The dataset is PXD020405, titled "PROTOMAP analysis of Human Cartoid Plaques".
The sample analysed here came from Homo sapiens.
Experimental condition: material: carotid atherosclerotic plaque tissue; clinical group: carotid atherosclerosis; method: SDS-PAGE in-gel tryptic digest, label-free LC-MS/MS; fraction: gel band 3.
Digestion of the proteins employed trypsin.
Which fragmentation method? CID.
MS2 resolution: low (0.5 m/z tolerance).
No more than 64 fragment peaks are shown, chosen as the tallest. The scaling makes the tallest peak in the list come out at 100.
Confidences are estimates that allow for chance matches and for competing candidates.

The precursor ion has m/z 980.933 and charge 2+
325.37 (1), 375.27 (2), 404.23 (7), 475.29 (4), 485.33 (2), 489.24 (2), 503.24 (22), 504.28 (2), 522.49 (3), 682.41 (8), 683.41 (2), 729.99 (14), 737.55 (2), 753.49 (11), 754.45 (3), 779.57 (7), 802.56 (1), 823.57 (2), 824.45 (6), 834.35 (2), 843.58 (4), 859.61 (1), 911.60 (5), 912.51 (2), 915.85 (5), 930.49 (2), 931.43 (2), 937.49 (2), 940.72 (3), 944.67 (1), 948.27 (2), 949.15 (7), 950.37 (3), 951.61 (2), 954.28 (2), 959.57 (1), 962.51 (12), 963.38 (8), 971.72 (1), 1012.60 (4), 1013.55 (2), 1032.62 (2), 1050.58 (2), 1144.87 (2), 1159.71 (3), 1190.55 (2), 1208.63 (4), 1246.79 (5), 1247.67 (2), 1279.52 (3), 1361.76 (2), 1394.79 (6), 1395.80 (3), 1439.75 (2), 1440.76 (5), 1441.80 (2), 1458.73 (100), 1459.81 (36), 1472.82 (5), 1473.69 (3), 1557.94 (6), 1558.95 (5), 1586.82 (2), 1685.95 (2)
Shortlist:
1. TC[+71.0371]QVPDSM[+15.9949]TSAAC[+57.0215]FSLR - probable, 90%
Mods: propionamide on C2, oxidation on M8 and carbamidomethylation on C13
Share of listed intensity explained: 74%
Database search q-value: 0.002
Taxon: Homo sapiens
Precursor neutral mass: 1959.851 Da
Peak assignments:
mz,ion
404.23,b3
475.29,a4
503.24,b4
522.49,y4
682.41,y5
683.41,y5 iso1
729.99,y13(2+)
753.49,y6
754.45,y6 iso1
779.57,y14(2+)
824.45,y7
843.58,y15(2+)
911.60,y8
912.51,y8 iso1
1012.60,y9
1013.55,y9 iso1
1032.62,b9-H2O
1159.71,y10
1208.63,b11
1246.79,y11
1247.67,y11 iso1
1279.52,b12
1439.75,b13
1440.76,y13-H2O
1458.73,y13
1459.81,y13 iso1
1557.94,y14
1558.95,y14 iso1